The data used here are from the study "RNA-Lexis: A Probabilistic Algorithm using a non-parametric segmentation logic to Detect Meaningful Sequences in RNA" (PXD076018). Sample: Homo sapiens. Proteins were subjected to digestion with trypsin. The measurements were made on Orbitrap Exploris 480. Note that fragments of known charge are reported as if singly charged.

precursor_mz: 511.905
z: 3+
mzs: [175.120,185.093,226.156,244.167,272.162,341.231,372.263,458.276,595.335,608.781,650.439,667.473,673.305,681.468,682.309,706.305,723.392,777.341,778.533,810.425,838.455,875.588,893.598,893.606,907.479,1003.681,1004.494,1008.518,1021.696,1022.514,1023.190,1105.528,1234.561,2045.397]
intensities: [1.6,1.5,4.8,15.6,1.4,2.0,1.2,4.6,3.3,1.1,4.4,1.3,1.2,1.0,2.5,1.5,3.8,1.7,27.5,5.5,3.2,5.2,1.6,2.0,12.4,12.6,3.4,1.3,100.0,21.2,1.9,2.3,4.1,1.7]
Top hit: (cam)-LEEAEKAADESER
Conf.: 0.40
Annotated peaks: y1 = 175.120, y6 = 706.305, y7 = 777.341, y10 = 1105.528, y11 = 1234.561, y12^2 = 682.309, y11-18^2 = 608.781, y12-18^2 = 673.305, a2 = 272.162